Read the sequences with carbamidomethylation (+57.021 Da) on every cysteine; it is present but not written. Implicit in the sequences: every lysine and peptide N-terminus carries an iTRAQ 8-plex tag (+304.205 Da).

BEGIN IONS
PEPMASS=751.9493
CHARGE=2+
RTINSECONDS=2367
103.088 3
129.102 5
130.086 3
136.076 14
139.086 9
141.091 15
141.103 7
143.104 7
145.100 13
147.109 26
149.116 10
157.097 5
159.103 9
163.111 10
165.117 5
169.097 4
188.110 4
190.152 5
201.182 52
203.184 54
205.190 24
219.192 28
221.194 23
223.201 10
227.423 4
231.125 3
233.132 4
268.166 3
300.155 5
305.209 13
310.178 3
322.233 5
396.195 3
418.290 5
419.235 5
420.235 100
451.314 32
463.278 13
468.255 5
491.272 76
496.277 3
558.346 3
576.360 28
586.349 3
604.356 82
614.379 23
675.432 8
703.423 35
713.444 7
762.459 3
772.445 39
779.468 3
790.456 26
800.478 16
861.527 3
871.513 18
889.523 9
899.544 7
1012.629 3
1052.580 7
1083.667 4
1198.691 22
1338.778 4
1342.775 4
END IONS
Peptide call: DALVSVYK
Est. probability: 99%
Runners-up: none found
Modifications: only the fixed ones | Formula: C55[13C]14H115N15[15N]2O19 | Intensity explained: 58% | Backbone bonds with an ion: 7 of 7 | Stretches of unproven order: none
Fragment matches: immonium Y (136.076); cleaved tag (305.209); b1 (420.235); y1 (451.314); a2 (463.278); b2 (491.272); a3 (576.360); b3-H2O (586.349); b3 (604.356); y2 (614.379); a4 (675.432); b4 (703.423); y3 (713.444); a5 (762.459); b5-H2O (772.445); b5 (790.456); y4 (800.478); a6 (861.527); b6-H2O (871.513); b6 (889.523); y5 (899.544); y6 (1012.629); b7 (1052.580); y7 (1083.667)

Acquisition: The specimen is from Capra hircus. Sample conditions: strain: Anhui white goat; material: ovary; itraq mix: prepubertal and pubertal ovaries. For digestion, trypsin was used. Instrument for these spectra: Q Exactive HF.